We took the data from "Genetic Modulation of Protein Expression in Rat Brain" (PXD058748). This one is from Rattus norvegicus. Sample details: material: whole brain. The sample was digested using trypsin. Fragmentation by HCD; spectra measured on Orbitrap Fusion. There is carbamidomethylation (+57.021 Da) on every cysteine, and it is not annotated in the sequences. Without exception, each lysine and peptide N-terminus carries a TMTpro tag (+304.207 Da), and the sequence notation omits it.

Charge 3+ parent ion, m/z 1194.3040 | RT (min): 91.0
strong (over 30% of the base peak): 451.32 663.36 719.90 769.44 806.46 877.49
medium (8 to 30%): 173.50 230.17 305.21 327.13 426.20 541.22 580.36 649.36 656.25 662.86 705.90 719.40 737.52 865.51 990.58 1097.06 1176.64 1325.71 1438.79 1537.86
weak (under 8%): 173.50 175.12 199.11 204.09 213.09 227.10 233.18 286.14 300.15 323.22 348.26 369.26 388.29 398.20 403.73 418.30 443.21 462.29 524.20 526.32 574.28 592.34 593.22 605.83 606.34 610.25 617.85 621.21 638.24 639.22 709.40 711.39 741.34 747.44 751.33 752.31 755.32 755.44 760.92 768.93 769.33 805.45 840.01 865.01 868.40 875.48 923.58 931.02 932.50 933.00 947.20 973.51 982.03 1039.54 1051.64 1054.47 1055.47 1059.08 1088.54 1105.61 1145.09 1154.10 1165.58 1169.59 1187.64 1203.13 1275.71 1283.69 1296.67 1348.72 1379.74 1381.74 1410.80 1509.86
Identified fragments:
- y1, 451.32
- y2, 580.36
- y3, 709.40
- y4, 806.46
- y4²⁺, 403.73
- y5, 877.49
- y6, 990.58
- y7, 1105.61
- y8, 1176.64
- y9, 1275.71
- b1, 737.52
- b1²⁺, 369.26
- b3, 923.58
- b3²⁺, 462.29
- b4, 1051.64
- b4²⁺, 526.32
- b5²⁺, 606.34
- b6, 1325.71
- b6²⁺, 663.36
- b7, 1438.79
- b7²⁺, 719.90
- b8, 1537.86
- b8²⁺, 769.44
- b10²⁺, 875.48
- b11²⁺, 932.50
- b12²⁺, 982.03
- b13²⁺, 1039.54
- b14²⁺, 1097.06
- b16²⁺, 1203.13
- b7-NH3²⁺, 711.39
- b8-NH3²⁺, 760.92
- b12-NH3²⁺, 973.51
- b14-NH3²⁺, 1088.54
- b15-NH3²⁺, 1145.09
- a7, 1410.80
- a8, 1509.86
- int(PE-CO), 199.11
- int(PD), 213.09
- int(PE), 227.10
- int(VAD), 286.14
- int(ADL), 300.15
- int(PDN), 327.13
- int(VPDN), 426.20
- int(VDDI), 443.21
- int(PDNVD), 541.22
- int(PDNVDD), 656.25
- intact tag, 305.21
- b11²⁺+i, 933.00
Peptide: KGEQCNIVPDNVDDIVADLAPEEK [0.99]
Elemental formula: C136[13C]21H257N33[15N]6O52S | Monoisotopic mass: 3579.8912 Da | Mass error: -0.3 ppm | Share of listed intensity explained: 74% | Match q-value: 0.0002 | Observed mass: 3579.890 Da